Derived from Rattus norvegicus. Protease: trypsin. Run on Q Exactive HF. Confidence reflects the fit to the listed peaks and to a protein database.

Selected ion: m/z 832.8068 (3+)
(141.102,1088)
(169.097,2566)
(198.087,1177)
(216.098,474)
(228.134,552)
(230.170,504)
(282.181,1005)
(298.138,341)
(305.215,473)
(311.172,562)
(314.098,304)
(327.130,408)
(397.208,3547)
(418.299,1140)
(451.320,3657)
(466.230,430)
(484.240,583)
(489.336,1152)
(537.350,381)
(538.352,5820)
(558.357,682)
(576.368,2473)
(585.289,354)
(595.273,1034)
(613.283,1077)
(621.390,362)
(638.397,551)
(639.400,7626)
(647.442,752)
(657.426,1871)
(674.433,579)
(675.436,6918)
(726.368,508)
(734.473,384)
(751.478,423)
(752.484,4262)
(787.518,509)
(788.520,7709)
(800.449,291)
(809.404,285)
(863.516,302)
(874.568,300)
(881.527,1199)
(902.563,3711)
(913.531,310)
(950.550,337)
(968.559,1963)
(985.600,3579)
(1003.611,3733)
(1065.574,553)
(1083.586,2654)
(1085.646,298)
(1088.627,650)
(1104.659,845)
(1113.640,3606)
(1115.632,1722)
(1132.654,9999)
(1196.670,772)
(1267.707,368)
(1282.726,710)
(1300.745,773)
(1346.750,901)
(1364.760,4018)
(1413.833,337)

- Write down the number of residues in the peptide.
  18 residues long.

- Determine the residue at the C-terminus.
  Residue: lysine (K).

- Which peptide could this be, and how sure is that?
  [+304.2071]-LASVLNTEPALDSELTSK[+304.2071]
How sure: 0.99
Alternative assignments: n/a

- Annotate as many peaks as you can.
  PA-CO internal (141.102), PA internal (169.097), NT-H2O internal (198.087), NT internal (216.098), LN internal (228.134), PAL internal (282.181), EPA internal (298.138), intact tag (305.215), PALD internal (397.208), b1 (418.299), y1 (451.320), PALDS internal (484.240), b2 (489.336), y2 (538.352), b3-H2O (558.357), b3 (576.368), PALDSE internal (613.283), y3-H2O (621.390), y3 (639.400), a4 (647.442), b4-H2O (657.426), b4 (675.436), y4-H2O (734.473), y4 (752.484), b5 (788.520), y5-H2O (863.516), a6 (874.568), y5 (881.527), b6 (902.563), y6-H2O (950.550), y6 (968.559), b7-H2O (985.600), b7 (1003.611), y7-H2O (1065.574), y7 (1083.586), a8 (1104.659), b8-NH3 (1115.632), b8 (1132.654), y8 (1196.670), y9 (1267.707), b10-H2O (1282.726), b10 (1300.745), y10-H2O (1346.750), y10 (1364.760), b11 (1413.833)

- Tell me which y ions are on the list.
  y1, y2, y3, y4, y5, y6, y7, y8, y9 and y10.

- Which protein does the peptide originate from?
  Dipeptidyl peptidase 3 (Dpp3, O55096), residues 216 to 233 (shared; other genes: 2).